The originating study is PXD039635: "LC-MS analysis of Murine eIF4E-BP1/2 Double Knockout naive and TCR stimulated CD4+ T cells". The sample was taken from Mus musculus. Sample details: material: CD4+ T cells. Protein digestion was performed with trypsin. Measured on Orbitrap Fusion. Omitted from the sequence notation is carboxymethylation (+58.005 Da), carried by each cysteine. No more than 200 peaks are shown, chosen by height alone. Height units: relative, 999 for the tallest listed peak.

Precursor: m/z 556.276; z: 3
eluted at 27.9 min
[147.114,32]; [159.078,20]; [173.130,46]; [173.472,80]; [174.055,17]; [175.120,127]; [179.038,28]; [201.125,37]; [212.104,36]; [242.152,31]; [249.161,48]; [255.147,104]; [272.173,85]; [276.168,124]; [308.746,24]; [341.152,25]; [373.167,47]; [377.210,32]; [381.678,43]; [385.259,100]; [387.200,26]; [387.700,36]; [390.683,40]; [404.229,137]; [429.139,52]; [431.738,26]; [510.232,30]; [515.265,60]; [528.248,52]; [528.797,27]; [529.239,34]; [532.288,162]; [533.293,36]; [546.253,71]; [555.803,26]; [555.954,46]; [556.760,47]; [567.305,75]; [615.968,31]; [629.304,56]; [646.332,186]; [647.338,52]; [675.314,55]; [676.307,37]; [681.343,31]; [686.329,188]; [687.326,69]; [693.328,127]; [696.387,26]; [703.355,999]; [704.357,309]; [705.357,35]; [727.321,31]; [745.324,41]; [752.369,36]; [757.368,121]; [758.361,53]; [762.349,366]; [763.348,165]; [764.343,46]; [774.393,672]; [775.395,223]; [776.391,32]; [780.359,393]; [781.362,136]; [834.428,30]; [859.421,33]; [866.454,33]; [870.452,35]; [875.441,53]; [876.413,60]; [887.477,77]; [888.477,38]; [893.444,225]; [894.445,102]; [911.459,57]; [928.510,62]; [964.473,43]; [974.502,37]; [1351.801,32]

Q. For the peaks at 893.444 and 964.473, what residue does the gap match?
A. Gap of 71.029 observed, consistent with residue mass 71.037 for alanine (A).

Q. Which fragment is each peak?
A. internal SL-CO 173.130; y(1) 175.120; internal SL 201.125; internal LAG 242.152; y(2) 276.168; b(7)-H2O++ 381.678; y(3)-NH3 387.200; y(7)++ 387.700; b(7)++ 390.683; y(3) 404.229; y(4)-NH3 515.265; b(5)-H2O 528.248; y(4) 532.288; y(4) isotope 533.293; b(5) 546.253; y(5)-NH3 629.304; y(5) 646.332; y(5) isotope 647.338; b(6)-H2O 675.314; y(6)-NH3 686.329; y(6)-NH3 isotope 687.326; b(6) 693.328; y(6) 703.355; y(6) isotope 704.357; y(6) 2nd isotope 705.357; a(7) 752.369; y(7)-NH3 757.368; b(7)-H2O 762.349; b(7)-H2O isotope 763.348; y(7) 774.393; y(7) isotope 775.395; b(7) 780.359; b(7) isotope 781.362; y(8)-NH3 870.452; b(8)-H2O 875.441; b(8)-NH3 876.413; y(8) 887.477; y(8) isotope 888.477; b(8) 893.444; b(8) isotope 894.445; b(9) 964.473; y(9) 974.502

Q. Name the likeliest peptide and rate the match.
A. KENSSFSLAGNQQTR
Assignment confidence: 0.99

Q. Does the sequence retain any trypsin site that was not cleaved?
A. It contains 1, located after K1.

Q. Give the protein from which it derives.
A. Nuclear autoantigen Sp-100 (Sp100, O35892), residues 244 to 258.

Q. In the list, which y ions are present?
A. y1, y2, y3, y4, y5, y6, y7, y8 and y9.